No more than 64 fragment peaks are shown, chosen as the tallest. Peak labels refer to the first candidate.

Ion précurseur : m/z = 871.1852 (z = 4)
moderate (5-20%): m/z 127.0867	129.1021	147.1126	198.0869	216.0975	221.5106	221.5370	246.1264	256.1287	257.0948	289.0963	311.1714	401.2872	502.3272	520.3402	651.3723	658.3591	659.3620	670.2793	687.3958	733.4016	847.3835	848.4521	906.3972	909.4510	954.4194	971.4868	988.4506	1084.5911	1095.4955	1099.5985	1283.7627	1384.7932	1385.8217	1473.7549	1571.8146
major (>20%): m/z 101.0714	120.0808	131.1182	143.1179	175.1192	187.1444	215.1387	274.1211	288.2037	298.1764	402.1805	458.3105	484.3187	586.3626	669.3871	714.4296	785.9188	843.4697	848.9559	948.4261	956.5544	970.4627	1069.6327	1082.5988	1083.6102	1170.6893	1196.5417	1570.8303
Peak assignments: 175.1192 is y1, 288.2037 is y2, 401.2872 is y3, 458.3105 is y4, 586.3626 is y5, 714.4296 is y6, 843.4697 is y7, 956.5544 is y8, 1069.6327 is y9, 1170.6893 is y10, 1283.7627 is y11, 1384.7932 is y12, 274.1211 is b2, 402.1805 is b3, 246.1264 is a2, 101.0714 is immonium Q
Shortlist:
* LC(cam)QPEGIHIC(cam)DGTEAENTATLTLLEQQGLIR selected as M+1 (confidence 90%)
PTMs: carbamidomethylation on C2 and carbamidomethylation on C10 | Molecular formula: C146H242N42O52S2 | Residues whose order the peaks leave open: L1-C2, P4-A19

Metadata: organism=Homo sapiens. Conditions of this sample: material: liver tissue; method: LC-MS/MS, Q Exactive HF. The proteins were cleaved with trypsin. Precursor fragmentation: HCD.